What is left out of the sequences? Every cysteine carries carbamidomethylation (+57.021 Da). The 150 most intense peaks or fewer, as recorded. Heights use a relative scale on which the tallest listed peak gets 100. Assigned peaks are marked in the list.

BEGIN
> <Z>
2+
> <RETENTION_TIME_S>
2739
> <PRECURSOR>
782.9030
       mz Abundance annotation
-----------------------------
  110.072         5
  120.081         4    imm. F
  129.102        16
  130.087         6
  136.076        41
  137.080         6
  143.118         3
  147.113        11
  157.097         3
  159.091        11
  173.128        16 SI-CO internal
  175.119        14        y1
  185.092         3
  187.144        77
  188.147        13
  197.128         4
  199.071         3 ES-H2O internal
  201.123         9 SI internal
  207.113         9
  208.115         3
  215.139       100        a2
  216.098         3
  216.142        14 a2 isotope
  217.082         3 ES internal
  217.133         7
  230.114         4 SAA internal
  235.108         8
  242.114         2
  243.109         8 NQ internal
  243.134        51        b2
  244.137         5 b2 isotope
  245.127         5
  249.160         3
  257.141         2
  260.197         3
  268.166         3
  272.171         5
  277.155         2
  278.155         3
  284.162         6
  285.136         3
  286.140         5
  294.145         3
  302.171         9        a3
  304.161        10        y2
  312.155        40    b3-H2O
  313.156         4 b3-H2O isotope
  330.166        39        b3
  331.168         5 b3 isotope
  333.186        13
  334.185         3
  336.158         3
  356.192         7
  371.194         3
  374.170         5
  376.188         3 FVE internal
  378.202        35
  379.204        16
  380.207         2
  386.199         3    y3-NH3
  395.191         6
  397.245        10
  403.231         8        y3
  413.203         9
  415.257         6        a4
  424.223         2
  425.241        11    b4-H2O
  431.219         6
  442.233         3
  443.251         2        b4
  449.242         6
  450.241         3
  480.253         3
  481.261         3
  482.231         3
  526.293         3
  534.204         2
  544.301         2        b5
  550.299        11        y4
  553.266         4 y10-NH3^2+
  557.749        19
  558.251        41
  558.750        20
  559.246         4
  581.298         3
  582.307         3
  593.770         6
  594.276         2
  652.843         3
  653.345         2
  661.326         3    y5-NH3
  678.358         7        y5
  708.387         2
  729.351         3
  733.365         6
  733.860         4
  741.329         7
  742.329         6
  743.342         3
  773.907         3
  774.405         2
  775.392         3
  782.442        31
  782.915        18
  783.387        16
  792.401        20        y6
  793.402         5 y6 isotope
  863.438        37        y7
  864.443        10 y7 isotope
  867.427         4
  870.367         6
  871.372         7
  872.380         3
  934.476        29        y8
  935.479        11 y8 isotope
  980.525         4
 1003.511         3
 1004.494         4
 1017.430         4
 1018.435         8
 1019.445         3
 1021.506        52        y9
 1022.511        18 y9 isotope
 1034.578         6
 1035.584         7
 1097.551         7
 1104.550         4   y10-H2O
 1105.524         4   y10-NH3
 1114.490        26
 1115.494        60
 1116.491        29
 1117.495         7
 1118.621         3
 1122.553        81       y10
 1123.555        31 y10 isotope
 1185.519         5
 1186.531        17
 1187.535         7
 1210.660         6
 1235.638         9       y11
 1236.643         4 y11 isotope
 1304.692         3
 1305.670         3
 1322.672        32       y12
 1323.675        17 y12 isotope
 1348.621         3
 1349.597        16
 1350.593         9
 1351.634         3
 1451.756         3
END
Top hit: IESITSAANQFVER, very strong
Elemental formula: C67H109N19O24; Calculated mass: 1563.7893 Da; Precursor error: +1.4 ppm; Share of listed intensity explained: 46%; Bonds covered: 12 of 13; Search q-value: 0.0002; Precursor neutral mass: 1563.791 Da

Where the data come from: organism=Psylliodes chrysocephalus. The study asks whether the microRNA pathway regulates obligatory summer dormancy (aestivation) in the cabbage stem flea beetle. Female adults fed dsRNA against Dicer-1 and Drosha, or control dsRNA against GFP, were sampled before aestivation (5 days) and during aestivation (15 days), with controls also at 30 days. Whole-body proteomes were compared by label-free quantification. The sample: material: whole body, adult females (pool of 4). The sample was digested using trypsin. Fragmentation was carried out by HCD, with Q Exactive as the instrument.